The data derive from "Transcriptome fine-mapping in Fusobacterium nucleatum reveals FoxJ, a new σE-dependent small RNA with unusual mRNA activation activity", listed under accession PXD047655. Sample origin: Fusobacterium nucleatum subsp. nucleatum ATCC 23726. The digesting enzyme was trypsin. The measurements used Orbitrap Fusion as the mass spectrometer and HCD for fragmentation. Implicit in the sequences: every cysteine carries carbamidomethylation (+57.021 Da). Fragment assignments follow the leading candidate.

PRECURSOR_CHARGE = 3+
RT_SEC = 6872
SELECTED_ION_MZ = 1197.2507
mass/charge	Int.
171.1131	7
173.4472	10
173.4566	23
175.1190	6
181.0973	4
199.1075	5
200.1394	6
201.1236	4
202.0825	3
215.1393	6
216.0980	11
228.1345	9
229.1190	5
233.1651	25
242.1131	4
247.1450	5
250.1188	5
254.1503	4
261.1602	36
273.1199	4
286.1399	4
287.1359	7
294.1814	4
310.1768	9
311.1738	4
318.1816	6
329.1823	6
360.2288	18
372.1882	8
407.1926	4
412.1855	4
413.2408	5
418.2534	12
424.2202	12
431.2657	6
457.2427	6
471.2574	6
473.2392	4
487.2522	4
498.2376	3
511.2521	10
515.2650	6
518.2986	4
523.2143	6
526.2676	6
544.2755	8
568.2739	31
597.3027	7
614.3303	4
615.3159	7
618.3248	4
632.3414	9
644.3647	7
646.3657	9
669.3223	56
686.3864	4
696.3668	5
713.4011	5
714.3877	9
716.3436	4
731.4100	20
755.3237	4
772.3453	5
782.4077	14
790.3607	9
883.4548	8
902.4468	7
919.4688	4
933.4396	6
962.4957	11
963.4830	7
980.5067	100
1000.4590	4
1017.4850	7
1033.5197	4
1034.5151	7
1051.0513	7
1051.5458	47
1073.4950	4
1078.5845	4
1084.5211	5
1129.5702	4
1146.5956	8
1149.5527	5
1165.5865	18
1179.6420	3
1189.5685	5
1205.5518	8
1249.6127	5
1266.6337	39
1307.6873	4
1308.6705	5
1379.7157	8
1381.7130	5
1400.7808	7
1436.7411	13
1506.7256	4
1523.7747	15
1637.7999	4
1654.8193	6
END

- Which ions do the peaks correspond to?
  310.1768 y2 +YK, 424.2202 y3 +N, 511.2521 y4 +S, 568.2739 y5 +G, 669.3223 y6 +T, 782.4077 y7 +I, 883.4548 y8 +T, 980.5067 y9 +P, 1051.5458 y10 +A, 1165.5865 y11 +N, 1266.6337 y12 +T, 1379.7157 y13 +I, 1436.7411 y14 +G, 1523.7747 y15 +S, 1654.8193 y16 +M, 261.1602 b2 +LF, 360.2288 b3 +V, 431.2657 b4 +A, 518.2986 b5 +S, 632.3414 b6 +N, 731.4100 b7 +V, 919.4688 b9 +GM, 1033.5197 b10 +N, 1146.5956 b11 +L, 407.1926 y3-NH3, 962.4957 y9-H2O, 963.4830 y9-NH3, 1034.5151 y10-NH3, 1249.6127 y12-NH3, 1637.7999 y16-NH3, 614.3303 b6-H2O, 615.3159 b6-NH3, 713.4011 b7-H2O, 714.3877 b7-NH3, 902.4468 b9-NH3, 1129.5702 b11-NH3, 233.1651 a2, 171.1131 internal VA, 181.0973 internal PT-H2O, 199.1075 internal PT, 200.1394 internal NL-CO, 201.1236 internal LS, 202.0825 internal SN, 215.1393 internal IT, 216.0980 internal TN, 228.1345 internal NL, 247.1450 internal FV, 273.1199 internal ASN, 287.1359 internal ATN, 311.1738 internal TNL-H2O, 318.1816 internal FVA, 329.1823 internal TNL, 372.1882 internal VASN, 413.2408 internal PTIT

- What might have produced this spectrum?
  LFVASNVGMNLSDTSATNLMSGITNAPTITGSNYK
Confidence: 0.99